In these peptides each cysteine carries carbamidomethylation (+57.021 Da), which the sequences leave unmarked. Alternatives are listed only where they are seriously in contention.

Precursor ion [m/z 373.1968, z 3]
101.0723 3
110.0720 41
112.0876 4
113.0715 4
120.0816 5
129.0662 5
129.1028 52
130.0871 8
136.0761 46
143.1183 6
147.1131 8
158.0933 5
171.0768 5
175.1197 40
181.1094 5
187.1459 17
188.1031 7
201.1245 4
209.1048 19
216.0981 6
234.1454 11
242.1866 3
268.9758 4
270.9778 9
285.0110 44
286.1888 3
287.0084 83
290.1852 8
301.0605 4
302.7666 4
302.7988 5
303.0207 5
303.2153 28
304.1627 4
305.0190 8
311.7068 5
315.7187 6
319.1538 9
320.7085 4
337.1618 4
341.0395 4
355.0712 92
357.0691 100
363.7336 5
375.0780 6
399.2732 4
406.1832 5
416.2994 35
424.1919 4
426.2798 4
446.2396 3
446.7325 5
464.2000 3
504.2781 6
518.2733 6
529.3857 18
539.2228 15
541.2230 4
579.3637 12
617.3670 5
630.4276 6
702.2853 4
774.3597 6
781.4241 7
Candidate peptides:
1. HAQSDYLKR - 99%
Modifications: none | Formula: C48H76N16O15 | Theoretical neutral mass: 1116.5676 Da | Mass error: +0.9 ppm | Order taken from the database: H1-A2
Assigned peaks: 175.12 y1, 303.22 y2, 416.30 y3, 579.36 y4, 290.19 y4 2+, 781.42 y6, 209.10 b2, 337.16 b3, 424.19 b4, 539.22 b5, 702.29 b6, 158.09 y1-NH3, 286.19 y2-NH3, 399.27 y3-NH3, 446.24 y7-H2O 2+, 446.73 y7-NH3 2+, 319.15 b3-H2O, 406.18 b4-H2O, 181.11 a2, 101.07 Q immonium, 110.07 H immonium, 112.09 R-NH3 immonium, 136.08 Y immonium

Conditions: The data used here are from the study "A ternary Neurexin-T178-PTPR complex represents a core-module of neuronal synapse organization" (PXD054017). Species in the dataset: Mus musculus and Rattus norvegicus. Protease: trypsin. Fragmentation type: HCD.